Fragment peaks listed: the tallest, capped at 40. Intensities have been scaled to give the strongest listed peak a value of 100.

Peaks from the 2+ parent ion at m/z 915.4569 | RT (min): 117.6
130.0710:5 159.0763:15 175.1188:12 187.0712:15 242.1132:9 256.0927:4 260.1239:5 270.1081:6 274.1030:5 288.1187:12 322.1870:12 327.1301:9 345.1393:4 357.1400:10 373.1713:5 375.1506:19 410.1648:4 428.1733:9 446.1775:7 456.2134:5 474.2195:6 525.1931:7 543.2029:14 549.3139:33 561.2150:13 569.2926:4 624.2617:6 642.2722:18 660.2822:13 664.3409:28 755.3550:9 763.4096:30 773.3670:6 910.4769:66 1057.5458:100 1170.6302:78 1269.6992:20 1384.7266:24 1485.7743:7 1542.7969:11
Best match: DATGTDVLFFVDNIFR [0.99]
Elemental formula: C84H124N20O26; Cleavages seen: 13 of 15; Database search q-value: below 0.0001; Protein match: ATP synthase subunit beta (atpD, A1B8P0); Organism: Paracoccus denitrificans; Precursor neutral mass: 1828.899 Da
Fragment assignments:
y8 1057.5458
y9 1170.6302
y7 910.4769
y4 549.3139
y6 763.4096
y5 664.3409
y11 1384.7266
y10 1269.6992
TGTD internal 375.1506
b7-H2O 642.2722
b2 187.0712
a2 159.0763
b6-H2O 543.2029
b6 561.2150
b7 660.2822
b3 288.1187
y1 175.1188
y2 322.1870
y13 1542.7969
b4-H2O 327.1301
b5-H2O 428.1733
b8-H2O 755.3550
y12 1485.7743
b3-H2O 270.1081
b8 773.3670
GTDV internal 373.1713
GTD internal 274.1030
a3 260.1239
GTD-H2O internal 256.0927
b4 345.1393

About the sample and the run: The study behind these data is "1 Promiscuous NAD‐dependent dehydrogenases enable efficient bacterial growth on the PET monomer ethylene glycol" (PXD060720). Source species: Paracoccus denitrificans SD1. Experimental condition: material: cells. The protease here was trypsin. Mass spectrometer: Orbitrap Exploris 480. Fragmentation method: HCD.